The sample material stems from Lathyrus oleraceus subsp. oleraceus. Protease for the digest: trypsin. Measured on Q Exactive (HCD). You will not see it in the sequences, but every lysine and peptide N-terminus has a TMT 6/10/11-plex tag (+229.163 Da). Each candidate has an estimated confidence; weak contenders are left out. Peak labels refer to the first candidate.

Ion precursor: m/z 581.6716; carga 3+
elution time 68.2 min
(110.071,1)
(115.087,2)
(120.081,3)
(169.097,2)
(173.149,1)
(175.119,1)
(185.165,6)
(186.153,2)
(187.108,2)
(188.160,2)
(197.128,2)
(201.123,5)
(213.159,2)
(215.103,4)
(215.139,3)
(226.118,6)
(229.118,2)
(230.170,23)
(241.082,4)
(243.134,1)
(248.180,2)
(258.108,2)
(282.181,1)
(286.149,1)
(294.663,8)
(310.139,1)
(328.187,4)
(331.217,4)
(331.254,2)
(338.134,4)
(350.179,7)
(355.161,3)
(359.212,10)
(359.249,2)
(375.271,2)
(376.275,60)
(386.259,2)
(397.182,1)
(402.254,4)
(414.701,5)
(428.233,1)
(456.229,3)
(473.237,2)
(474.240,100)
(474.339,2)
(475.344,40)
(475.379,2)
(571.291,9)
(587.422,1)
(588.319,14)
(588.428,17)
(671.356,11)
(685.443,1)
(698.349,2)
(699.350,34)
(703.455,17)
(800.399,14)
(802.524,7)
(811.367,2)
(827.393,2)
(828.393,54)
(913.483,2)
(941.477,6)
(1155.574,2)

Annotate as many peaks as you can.
376.275 = y1 | 475.344 = y2 | 588.428 = y3 | 703.455 = y4 | 802.524 = y5 | 359.212 = b1 | 474.240 = b2 | 571.291 = b3 | 699.350 = b4 | 828.393 = b5 | 941.477 = b6 | 1155.574 = b8 | 359.249 = y1-NH3 | 685.443 = y4-H2O | 456.229 = b2-H2O | 811.367 = b5-NH3 | 331.217 = a1 | 671.356 = a4 | 800.399 = a5 | 913.483 = a6 | 185.165 = internal IV-CO | 187.108 = internal VD-CO | 201.123 = internal DL-CO | 213.159 = internal IV | 215.103 = internal VD | 215.139 = internal EI-CO | 226.118 = internal PQ | 229.118 = internal DL | 243.134 = internal EI | 258.108 = internal QE | 328.187 = internal IVD | 355.161 = internal PQE | 230.170 = cleaved tag

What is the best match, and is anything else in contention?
{"EDPQEIVDLVK": 0.99}

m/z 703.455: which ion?
m/z 703.455 is labelled y4, which refers to the last 4 residues (DLVK), charge 1+.